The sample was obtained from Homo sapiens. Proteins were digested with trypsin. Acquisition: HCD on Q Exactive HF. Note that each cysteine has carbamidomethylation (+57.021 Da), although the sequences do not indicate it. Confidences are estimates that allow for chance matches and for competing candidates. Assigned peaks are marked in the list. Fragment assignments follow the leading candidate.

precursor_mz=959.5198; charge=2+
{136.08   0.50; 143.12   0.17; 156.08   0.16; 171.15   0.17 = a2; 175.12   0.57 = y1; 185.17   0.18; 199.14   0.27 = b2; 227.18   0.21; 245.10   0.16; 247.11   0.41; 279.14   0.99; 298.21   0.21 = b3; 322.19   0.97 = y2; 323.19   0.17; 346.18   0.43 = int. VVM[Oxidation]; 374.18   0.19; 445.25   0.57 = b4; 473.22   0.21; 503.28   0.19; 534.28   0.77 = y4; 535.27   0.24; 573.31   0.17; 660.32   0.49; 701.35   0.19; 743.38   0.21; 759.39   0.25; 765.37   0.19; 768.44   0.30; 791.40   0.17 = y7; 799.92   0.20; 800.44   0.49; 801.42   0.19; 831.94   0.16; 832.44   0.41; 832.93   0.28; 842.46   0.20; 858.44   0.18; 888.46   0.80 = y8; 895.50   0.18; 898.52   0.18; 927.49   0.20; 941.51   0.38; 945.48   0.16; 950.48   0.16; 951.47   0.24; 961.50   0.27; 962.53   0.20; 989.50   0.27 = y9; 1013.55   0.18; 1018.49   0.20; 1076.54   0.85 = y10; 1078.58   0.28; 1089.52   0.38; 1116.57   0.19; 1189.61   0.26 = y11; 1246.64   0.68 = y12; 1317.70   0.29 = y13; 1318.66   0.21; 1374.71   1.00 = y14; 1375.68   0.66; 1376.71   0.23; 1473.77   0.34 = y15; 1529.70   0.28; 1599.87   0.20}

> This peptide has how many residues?
It has 19 residues.

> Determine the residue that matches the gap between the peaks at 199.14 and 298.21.
The match is valine (V): gap 99.07, residue mass 99.07.

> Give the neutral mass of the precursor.
It is 1917.025 Da, since (m/z − 1.00728) × 2 gives that value.

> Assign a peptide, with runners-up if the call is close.
VVVM[Oxidation]VGAGISTPSGIPDFR
Confidence in the match: 99%